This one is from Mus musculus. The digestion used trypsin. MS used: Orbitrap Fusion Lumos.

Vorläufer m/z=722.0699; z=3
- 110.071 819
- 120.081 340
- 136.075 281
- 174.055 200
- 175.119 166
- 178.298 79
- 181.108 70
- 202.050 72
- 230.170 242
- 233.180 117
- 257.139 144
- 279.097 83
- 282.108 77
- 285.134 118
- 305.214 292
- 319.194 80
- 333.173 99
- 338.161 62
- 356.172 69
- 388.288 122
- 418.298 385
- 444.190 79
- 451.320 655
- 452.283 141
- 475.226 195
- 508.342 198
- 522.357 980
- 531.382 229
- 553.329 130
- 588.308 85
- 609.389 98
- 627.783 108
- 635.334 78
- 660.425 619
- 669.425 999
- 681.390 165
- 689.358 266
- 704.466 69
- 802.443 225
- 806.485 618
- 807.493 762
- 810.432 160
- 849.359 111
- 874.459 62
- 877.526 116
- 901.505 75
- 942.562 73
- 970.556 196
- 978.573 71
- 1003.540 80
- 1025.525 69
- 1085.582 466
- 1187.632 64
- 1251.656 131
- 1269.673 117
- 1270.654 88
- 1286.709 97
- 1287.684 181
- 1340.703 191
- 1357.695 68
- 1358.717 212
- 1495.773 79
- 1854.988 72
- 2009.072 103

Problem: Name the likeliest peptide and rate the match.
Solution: (tmtpro)-LLEFYDTTAHFAK(tmtpro) (very strong)

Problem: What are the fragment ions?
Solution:
110.071 → imm. H
120.081 → imm. F
136.075 → imm. Y
257.139 → internal HF-CO
279.097 → internal YD
285.134 → internal HF
305.214 → whole tag
356.172 → internal AHF
418.298 → b1
451.320 → y1
522.357 → y2
531.382 → b2
660.425 → b3
669.425 → y3
806.485 → y4
807.493 → b4
877.526 → y5
942.562 → a5
970.556 → b5
978.573 → y6
1085.582 → b6
1269.673 → b8-H2O
1287.684 → b8
1340.703 → b9-H2O
1357.695 → y9
1358.717 → b9
1495.773 → b10

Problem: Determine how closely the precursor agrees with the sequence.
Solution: Theoretical m/z = 722.0693, thus error = +0.8 ppm.

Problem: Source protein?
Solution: Conserved oligomeric Golgi complex subunit 7 (Cog7, Q3UM29), residues 314 to 326.